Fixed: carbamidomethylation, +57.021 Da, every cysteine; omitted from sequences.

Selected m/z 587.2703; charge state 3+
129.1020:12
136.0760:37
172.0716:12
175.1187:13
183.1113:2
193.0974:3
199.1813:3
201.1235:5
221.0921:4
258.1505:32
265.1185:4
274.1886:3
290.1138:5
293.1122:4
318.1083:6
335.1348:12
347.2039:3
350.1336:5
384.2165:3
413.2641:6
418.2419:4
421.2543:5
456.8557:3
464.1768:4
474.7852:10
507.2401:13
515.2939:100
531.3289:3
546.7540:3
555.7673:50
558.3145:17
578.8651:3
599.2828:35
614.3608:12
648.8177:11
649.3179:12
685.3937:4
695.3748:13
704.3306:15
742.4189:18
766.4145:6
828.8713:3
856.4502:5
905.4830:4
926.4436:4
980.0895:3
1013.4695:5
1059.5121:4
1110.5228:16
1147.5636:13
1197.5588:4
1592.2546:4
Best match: NGYEVSPSCAHHFVR
Estimated probability: 99%
Modified residues: only the fixed ones | Formula: C76H110N24O23S | Mass error: -0.3 ppm | Share of listed intensity explained: 54% | Cleavages seen: 13 of 14 | Protein: Proteasome subunit beta type-2 (pbs-4, P91477) | Residues: 72-86 | Residues whose order the peaks leave open: N1-G2
Marked peaks:
136.0760	imm(Y)
172.0716	b2+
175.1187	y1+
193.0974	int GY-CO
221.0921	int GY
265.1185	int YE-CO
274.1886	y2+
293.1122	int YE
318.1083	b3-NH3+
335.1348	b3+
350.1336	int GYE
421.2543	y3+
464.1768	b4+
507.2401	y8++
555.7673	y9++
558.3145	y4+
599.2828	y10++
648.8177	y11++
649.3179	y11++ isotope
695.3748	y5+
704.3306	y12-H2O++
766.4145	y6+
926.4436	y7+
1013.4695	y8+
1110.5228	y9+
1197.5588	y10+

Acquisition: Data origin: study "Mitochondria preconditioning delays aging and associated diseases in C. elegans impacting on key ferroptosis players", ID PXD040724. The sample material stems from Caenorhabditis elegans. Conditions of this sample: material: whole worms; extract: tryptic digest of worm lysate. The protease used was trypsin. Data acquired on Q Exactive.